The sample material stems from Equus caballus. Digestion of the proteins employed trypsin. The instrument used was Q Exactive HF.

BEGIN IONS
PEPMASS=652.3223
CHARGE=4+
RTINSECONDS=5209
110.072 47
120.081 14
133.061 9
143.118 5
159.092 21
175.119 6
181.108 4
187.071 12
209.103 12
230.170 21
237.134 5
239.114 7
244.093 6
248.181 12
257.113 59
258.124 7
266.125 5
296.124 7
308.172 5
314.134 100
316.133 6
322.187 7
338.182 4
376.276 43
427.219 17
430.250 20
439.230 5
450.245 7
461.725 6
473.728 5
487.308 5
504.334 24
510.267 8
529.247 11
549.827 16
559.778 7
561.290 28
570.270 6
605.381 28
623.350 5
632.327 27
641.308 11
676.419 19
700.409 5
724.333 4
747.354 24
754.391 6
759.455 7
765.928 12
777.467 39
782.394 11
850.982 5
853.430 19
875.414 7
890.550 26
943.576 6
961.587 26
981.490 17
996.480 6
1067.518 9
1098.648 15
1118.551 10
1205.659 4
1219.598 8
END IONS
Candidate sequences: {"[TMT6plex]-AEMADQAAAWLTHQAGFQGAFR": "very high"}
Modified residues: a TMT 6/10/11-plex tag on the N-terminus; Calculated mass: 2605.2699 Da; Error: -3.8 ppm; Protein match: C4a anaphylatoxin (LOC100059239, A0A9L0R7H5); Residues: 1279-1300; Observed mass: 2605.260 Da
What each peak is: 110.072 [imm. H], 120.081 [imm. F], 159.092 [imm. W], 175.119 [y1], 230.170 [whole tag], 322.187 [y2], 427.219 [y8^2+], 430.250 [b2], 450.245 [y4], 559.778 [y10^2+], 561.290 [b3], 632.327 [b4], 747.354 [b5], 782.394 [y7], 853.430 [y8], 875.414 [b6], 981.490 [y9], 1118.551 [y10], 1219.598 [y11]